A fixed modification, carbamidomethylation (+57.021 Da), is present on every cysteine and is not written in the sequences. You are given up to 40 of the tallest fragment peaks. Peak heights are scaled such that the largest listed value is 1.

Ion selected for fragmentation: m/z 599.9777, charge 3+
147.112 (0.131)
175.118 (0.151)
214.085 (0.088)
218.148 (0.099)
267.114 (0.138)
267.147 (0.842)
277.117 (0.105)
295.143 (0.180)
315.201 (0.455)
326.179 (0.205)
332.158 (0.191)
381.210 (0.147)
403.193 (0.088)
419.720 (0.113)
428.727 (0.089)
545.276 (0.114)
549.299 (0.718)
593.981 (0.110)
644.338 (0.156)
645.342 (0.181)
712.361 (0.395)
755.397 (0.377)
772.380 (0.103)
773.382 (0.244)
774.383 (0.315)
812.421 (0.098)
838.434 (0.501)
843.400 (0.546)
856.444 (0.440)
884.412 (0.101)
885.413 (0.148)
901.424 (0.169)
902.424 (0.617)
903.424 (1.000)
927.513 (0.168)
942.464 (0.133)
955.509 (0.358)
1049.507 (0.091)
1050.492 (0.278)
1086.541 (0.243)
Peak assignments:
mz,ion
147.112,y1
218.148,y2
381.210,y3
549.299,y5
712.361,y6
843.400,y7
942.464,y8
755.397,b7
856.444,b8
428.727,b8(2+)
955.509,b9
1086.541,b10
838.434,b8-18
419.720,b8-18(2+)
927.513,a9
332.158,int(YPA)
403.193,int(PAYA)
Plausible peptides:
#1 AIRPTSETVMYPAYAK | confident
Mods: none; Molecular formula: C81H128N20O24S; Intensity explained: 45%; Residues whose order the peaks leave open: A1-E7, P12-A13

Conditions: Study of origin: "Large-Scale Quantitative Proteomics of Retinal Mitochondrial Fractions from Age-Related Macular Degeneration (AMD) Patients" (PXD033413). The origin of the sample is Homo sapiens. The proteins underwent trypsin digestion. Mass spectrometer: Orbitrap Fusion Lumos.